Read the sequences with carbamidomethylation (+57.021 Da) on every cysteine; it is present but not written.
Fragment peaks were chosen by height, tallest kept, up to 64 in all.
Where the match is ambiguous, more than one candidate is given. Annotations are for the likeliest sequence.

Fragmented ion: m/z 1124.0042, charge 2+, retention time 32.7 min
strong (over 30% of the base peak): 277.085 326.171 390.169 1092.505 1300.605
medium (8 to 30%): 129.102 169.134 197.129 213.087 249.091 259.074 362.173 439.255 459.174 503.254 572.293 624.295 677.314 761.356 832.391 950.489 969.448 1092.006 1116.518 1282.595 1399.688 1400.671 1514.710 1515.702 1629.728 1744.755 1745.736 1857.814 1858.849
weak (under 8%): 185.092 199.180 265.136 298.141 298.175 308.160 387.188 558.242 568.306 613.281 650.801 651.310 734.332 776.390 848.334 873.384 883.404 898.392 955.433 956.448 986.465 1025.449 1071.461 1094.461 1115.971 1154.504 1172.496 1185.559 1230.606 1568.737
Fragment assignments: 624.295 [y(5)] | 761.356 [y(6)] | 832.391 [y(7)] | 969.448 [y(8)] | 1116.518 [y(9)] | 1300.605 [y(11)] | 650.801 [y(11)^2+] | 1399.688 [y(12)] | 1514.710 [y(13)] | 1629.728 [y(14)] | 1744.755 [y(15)] | 1857.814 [y(16)] | 277.085 [b(2)] | 390.169 [b(3)] | 503.254 [b(4)] | 848.334 [b(7)] | 129.102 [y(1)-H2O] | 387.188 [y(3)-NH3] | 1185.559 [y(10)-H2O] | 1282.595 [y(11)-H2O] | 213.087 [b(2)-CH4SO] | 259.074 [b(2)-H2O] | 326.171 [b(3)-CH4SO] | 439.255 [b(4)-CH4SO] | 883.404 [b(8)-CH4SO] | 249.091 [a(2)] | 362.173 [a(3)] | 1092.006 [precursor-CH4SO^2+] | 169.134 [internal-VP-CO] | 185.092 [internal-PS] | 197.129 [internal-VP] | 459.174 [internal-IDDD] | 677.314 [internal-PSFHAH] | 1092.505 [precursor-CH4SO^2+ isotope] | 1515.702 [y(13) isotope]
Putative peptide: M[Oxidation]EIIDDDVPSFHAHGYQEK (0.99)
Protein: Beta-crystallin B2 (CRYBB2, P43320); Residues: 122-140; Residues the ladder does not order: M1-E2, P9-S10, G15-K19

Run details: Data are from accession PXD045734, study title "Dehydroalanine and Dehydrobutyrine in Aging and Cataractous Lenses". The material is from Homo sapiens. Proteolytic enzyme: trypsin. Recorded with HCD fragmentation (instrument: Q Exactive).